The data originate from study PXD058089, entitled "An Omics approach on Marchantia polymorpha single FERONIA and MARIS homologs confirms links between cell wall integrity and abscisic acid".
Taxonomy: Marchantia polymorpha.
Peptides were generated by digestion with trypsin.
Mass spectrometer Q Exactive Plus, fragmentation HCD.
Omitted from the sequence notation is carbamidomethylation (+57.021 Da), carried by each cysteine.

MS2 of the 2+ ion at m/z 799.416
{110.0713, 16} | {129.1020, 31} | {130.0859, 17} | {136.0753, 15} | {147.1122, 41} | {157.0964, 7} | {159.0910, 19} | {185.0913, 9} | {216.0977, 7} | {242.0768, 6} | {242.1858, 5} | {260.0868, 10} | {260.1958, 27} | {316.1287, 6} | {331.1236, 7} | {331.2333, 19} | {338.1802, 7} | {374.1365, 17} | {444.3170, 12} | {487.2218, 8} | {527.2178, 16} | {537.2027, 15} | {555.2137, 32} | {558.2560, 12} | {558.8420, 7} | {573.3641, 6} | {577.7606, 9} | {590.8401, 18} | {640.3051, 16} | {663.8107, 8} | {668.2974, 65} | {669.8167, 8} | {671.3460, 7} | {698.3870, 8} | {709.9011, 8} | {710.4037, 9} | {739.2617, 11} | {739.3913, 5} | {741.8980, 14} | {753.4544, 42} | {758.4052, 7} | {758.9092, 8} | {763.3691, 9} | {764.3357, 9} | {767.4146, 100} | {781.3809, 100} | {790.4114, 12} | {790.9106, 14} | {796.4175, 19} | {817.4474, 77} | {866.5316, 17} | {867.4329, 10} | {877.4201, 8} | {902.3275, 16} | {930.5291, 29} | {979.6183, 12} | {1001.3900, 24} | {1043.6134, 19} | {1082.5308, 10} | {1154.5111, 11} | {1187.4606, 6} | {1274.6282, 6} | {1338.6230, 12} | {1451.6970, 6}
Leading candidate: DSGASHLIPM[+15.9949]ELALK
Estimated confidence: 99%
Formula: C69H116N18O23S
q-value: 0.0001
Precursor neutral mass: 1596.817 Da
Explained peaks: Imm-H 110.0713, y1-H2O+ 129.1020, y1-NH3+ 130.0859, y1+ 147.1122, internal-SGA 216.0977, b3-H2O+ 242.0768, y2-H2O+ 242.1858, b3+ 260.0868, y2+ 260.1958, b4+ 331.1236, y3+ 331.2333, internal-SHL 338.1802, internal-PM[+15.9949]E 374.1365, y4+ 444.3170, internal-IPM[+15.9949]E 487.2218, a6+ 527.2178, b6-H2O+ 537.2027, b6+ 555.2137, internal-PM[+15.9949]ELA 558.2560, y10-CH4SO++ 558.8420, y5+ 573.3641, b11++ 577.7606, y10++ 590.8401, a7+ 640.3051, b7+ 668.2974, b13++ 669.8167, y13++ 698.3870, y14-CH4SO++ 709.9011, y14-CH4SO++ isotope 710.4037, y14++ 741.8980, b8-H2O+ 763.3691, parent-CH4SO++ 767.4146, b8+ 781.3809, parent-H2O++ 790.4114, parent-H2O++ isotope 790.9106, y7+ 817.4474, y8-CH4SO+ 866.5316, y8+ 930.5291, y9-CH4SO+ 979.6183, y9+ 1043.6134, b11+ 1154.5111, b13-CH4SO+ 1274.6282, b13+ 1338.6230